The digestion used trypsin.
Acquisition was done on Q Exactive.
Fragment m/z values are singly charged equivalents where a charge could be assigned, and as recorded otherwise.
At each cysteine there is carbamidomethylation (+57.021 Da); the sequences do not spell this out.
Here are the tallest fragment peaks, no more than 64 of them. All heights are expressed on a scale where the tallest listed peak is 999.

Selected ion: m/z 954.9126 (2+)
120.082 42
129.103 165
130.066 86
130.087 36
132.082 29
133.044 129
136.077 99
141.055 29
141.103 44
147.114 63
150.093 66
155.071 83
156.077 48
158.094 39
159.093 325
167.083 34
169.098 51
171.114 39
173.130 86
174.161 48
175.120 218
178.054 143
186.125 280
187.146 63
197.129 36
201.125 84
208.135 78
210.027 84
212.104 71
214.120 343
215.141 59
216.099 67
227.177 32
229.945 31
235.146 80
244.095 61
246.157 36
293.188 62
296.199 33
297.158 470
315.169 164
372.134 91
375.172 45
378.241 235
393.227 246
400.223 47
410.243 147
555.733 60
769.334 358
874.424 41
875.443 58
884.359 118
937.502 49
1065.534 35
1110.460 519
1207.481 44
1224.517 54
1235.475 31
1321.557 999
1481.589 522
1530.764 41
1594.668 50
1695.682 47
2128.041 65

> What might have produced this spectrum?
NVTICPNPEDTCDFAR
P(correct): 99%

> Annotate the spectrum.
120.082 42 immonium F
129.103 165 ?
130.066 86 ?
130.087 36 ?
132.082 29 ?
133.044 129 immonium C(cam)
136.077 99 ?
141.055 29 ?
141.103 44 ?
147.114 63 ?
150.093 66 ?
155.071 83 ?
156.077 48 ?
158.094 39 y1-NH3
159.093 325 ?
167.083 34 ?
169.098 51 ?
171.114 39 ?
173.130 86 int VT-CO
174.161 48 ?
175.120 218 y1
178.054 143 ?
186.125 280 a2
187.146 63 int TI-CO
197.129 36 int TI-H2O
201.125 84 int VT
208.135 78 ?
210.027 84 ?
212.104 71 int PN
214.120 343 b2
215.141 59 int TI
216.099 67 ?
227.177 32 ?
229.945 31 ?
235.146 80 ?
244.095 61 ?
246.157 36 y2
293.188 62 ?
296.199 33 ?
297.158 470 b3-H2O
315.169 164 b3
372.134 91 int CPN
375.172 45 int TIC
378.241 235 ?
393.227 246 y3
400.223 47 ?
410.243 147 b4-H2O
555.733 60 y9 2+
769.334 358 y6
874.424 41 ?
875.443 58 ?
884.359 118 y7
937.502 49 ?
1065.534 35 ?
1110.460 519 y9
1207.481 44 y10-NH3
1224.517 54 ?
1235.475 31 ?
1321.557 999 y11
1481.589 522 y12
1530.764 41 ?
1594.668 50 y13
1695.682 47 ?
2128.041 65 ?

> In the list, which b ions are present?
b2 and b3.

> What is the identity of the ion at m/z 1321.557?
mz=1321.557; ion=y11; description=the last 11 residues (PNPEDTCDFAR), charge 1+